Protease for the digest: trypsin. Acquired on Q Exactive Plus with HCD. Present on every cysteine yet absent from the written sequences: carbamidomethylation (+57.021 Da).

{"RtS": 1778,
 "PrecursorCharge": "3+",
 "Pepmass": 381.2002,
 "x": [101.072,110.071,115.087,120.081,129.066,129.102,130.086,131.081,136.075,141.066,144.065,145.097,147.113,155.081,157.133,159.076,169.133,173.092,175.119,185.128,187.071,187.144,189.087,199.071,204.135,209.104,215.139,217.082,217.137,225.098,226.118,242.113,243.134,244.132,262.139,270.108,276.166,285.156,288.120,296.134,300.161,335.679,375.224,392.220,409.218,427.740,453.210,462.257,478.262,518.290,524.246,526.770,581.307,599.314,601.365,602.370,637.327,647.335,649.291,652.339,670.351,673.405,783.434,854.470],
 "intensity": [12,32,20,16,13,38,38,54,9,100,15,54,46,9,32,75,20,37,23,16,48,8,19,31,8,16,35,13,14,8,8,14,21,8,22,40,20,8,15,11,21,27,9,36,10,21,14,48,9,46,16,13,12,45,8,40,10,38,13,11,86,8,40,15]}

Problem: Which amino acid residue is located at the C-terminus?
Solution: K, that is, lysine.

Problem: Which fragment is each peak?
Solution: y1 +K (147.113); y2 +D (262.139); y3 +L (375.224); y4 +S (462.257); y5 +H (599.314); y5²⁺ (300.161); y6 +A (670.351); y6²⁺ (335.679); y7 +I (783.434); y7²⁺ (392.220); y8 +A (854.470); y8²⁺ (427.740); y9²⁺ +T (478.262); b2 +AD (187.071); b3 +T (288.120); y1-H2O (129.102); y1-NH3 (130.086); y2-H2O (244.132); y5-H2O (581.307); y6-H2O (652.339); y10-H2O²⁺ (526.770); b3-H2O (270.108); a2 (159.076); TA-CO internal (145.097); TA-H2O internal (155.081); AI-CO internal (157.133); TA internal (173.092); AI internal (185.128); DT-CO internal (189.087); DT-H2O internal (199.071); AH internal (209.104); DT internal (217.082); HS internal (225.098); AHS internal (296.134); IAHS internal (409.218); HSLD internal (453.210); Imm-H (110.071)

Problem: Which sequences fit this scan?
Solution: ADTAIAHSLDK (firm)

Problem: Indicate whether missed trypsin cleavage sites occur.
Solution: There are none.

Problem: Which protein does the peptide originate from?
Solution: Uncharacterized protein (AXG93_1504s1120, A0A176VPR8), residues 231 to 241; the same sequence is also encoded elsewhere (other genes: 1).

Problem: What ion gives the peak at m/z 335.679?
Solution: The annotation at m/z 335.679 is y6²⁺, which stands for the last 6 residues (AHSLDK), charge 2+.